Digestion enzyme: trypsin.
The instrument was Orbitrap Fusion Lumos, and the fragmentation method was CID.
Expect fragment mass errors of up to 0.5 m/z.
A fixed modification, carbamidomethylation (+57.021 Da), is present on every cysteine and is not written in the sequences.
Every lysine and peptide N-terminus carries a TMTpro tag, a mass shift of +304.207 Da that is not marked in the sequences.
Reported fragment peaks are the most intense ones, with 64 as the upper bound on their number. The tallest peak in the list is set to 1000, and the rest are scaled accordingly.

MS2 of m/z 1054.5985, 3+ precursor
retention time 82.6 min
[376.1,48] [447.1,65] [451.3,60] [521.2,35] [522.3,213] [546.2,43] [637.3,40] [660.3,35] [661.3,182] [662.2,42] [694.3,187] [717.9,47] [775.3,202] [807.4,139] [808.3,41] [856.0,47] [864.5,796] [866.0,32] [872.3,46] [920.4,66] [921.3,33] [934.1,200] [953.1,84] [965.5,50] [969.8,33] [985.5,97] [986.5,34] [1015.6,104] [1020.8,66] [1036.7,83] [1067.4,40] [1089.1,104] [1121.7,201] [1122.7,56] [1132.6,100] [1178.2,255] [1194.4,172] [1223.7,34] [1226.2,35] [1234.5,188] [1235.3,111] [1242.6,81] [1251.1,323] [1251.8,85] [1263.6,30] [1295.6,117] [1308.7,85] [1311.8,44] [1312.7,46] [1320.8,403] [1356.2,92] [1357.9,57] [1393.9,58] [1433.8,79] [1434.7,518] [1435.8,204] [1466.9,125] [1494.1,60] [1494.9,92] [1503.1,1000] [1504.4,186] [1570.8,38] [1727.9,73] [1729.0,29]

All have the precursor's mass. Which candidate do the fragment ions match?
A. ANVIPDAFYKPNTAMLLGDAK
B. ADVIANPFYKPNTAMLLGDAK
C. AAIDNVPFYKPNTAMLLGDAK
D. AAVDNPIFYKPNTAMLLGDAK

Result: D, AAVDNPIFYKPNTAMLLGDAK.

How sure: 99%
Peak assignments:
* 376.1 = b1
* 447.1 = b2
* 451.3 = y1
* 522.3 = y2
* 546.2 = b3
* 637.3 = y3
* 660.3 = y10-H2O^2+
* 661.3 = b4
* 662.2 = b4 isotope
* 694.3 = y4
* 717.9 = y11^2+
* 775.3 = b5
* 807.4 = y5
* 808.3 = y5 isotope
* 864.5 = b10^2+
* 872.3 = b6
* 920.4 = y6
* 921.3 = y6 isotope
* 934.1 = y12^2+
* 985.5 = b7
* 986.5 = b7 isotope
* 1015.6 = y13^2+
* 1089.1 = y14^2+
* 1121.7 = b15^2+
* 1132.6 = b8
* 1178.2 = b16^2+
* 1194.4 = y16^2+
* 1223.7 = y9
* 1234.5 = b17^2+
* 1242.6 = y17-NH3^2+ or y17-H2O^2+
* 1251.1 = y17^2+
* 1263.6 = b18^2+
* 1295.6 = b9
* 1308.7 = y18^2+
* 1320.8 = b19^2+
* 1356.2 = b20^2+
* 1393.9 = y20^2+
* 1434.7 = y11
* 1435.8 = y11 isotope
* 1727.9 = b10
* 1729.0 = b10 isotope